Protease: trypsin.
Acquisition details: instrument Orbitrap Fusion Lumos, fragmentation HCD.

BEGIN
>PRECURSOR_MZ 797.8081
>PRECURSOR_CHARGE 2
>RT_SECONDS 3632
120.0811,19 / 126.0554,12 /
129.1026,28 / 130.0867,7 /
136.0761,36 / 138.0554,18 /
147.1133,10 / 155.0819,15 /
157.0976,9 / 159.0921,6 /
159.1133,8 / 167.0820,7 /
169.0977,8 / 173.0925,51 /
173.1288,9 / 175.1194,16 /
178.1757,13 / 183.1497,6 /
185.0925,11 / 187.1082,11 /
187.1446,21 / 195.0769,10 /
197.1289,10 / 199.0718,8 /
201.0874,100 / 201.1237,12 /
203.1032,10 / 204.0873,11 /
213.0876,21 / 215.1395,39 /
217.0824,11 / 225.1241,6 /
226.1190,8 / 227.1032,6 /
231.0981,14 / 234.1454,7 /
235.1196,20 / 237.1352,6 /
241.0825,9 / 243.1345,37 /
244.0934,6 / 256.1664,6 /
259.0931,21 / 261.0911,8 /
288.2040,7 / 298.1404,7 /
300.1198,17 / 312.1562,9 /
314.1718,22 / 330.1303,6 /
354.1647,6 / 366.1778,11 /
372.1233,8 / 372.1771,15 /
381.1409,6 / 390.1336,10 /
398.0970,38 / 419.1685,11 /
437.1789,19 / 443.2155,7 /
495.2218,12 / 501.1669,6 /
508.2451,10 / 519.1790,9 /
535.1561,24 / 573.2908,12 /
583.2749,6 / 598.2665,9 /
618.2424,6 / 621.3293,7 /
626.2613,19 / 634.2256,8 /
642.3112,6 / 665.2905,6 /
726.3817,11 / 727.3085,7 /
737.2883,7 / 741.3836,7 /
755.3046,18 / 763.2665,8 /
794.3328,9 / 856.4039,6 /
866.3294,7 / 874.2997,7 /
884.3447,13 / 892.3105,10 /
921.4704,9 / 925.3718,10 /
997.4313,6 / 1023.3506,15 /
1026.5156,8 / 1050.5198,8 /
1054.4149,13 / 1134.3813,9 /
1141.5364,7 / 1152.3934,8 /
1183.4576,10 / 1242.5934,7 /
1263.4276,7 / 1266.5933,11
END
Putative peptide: AELEEMEEVHPS(ph)D
Confidence: 0.99
Other contenders: none
Molecular formula: C62H96N15O30PS | Calculated monoisotopic mass: 1593.5906 Da | Backbone bonds with an ion: 9 of 12 | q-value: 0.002 | Observed mass: 1593.602 Da | Peptide ends: one end was not made by the enzyme | Residues whose order the peaks leave open: A1-E2, P11-D13
Assignments:
- 201.0874: b2+
- 173.0925: a2+
- 398.0970: y3+
- 535.1561: y4+
- 314.1718: b3+
- 437.1789: y4-H3PO4+
- 300.1198: y3-H3PO4+
- 1023.3506: y8+
- 372.1771: internal ELE
- 1054.4149: y9-H3PO4+
- 495.2218: internal EEVH
- 366.1778: internal EVH
- 390.1336: internal EEM
- 925.3718: y8-H3PO4+
- 892.3105: y7+
- 1183.4576: y10-H3PO4+
- 1134.3813: y9-H2O+
- 794.3328: y7-H3PO4+
- 519.1790: internal EEME
- 763.2665: y6+
- 1152.3934: y9+
- 634.2256: y5+
- 372.1233: internal EEM-H2O
- 1263.4276: y10-H2O+
- 443.2155: b4+
- 874.2997: y7-H2O+
- 665.2905: y6-H3PO4+
- 354.1647: internal ELE-H2O